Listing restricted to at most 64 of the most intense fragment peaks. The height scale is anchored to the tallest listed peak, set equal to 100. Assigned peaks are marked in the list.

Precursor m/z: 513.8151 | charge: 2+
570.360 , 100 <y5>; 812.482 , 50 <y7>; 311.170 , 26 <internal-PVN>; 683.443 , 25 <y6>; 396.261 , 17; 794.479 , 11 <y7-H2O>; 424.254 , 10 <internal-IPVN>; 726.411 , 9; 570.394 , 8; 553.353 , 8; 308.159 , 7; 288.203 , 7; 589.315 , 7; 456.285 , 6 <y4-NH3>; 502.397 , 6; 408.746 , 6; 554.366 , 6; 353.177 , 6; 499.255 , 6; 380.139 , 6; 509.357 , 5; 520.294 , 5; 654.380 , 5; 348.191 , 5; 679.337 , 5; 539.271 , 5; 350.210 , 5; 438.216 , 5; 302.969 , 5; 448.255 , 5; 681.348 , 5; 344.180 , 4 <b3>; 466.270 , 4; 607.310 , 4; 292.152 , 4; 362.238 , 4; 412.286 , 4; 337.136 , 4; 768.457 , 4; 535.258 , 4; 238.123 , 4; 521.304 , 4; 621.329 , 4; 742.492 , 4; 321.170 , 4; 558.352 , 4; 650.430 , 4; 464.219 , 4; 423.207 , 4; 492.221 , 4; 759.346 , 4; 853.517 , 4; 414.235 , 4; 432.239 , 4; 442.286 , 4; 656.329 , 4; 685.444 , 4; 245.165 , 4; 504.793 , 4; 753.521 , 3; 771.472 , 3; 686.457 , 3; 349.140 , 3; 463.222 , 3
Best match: TIEIPVNLK
Assignment confidence: probable
Molecular formula: C47H83N11O14 | Mass error: +3.5 ppm | Explained intensity: 46% | Bonds covered: 3 of 8 | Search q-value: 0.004 | Organism: Phocaeicola dorei | Precursor neutral mass: 1025.616 Da | Order taken from the database: T1-I2, P5-K9

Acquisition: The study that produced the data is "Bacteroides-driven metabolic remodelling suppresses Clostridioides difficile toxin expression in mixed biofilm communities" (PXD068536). Sample: Phocaeicola dorei CL02T00C15. Conditions of this sample: strain: CL02T00C15; medium: SAB+ broth. Proteolysis was carried out with trypsin. Data acquired on timsTOF Pro.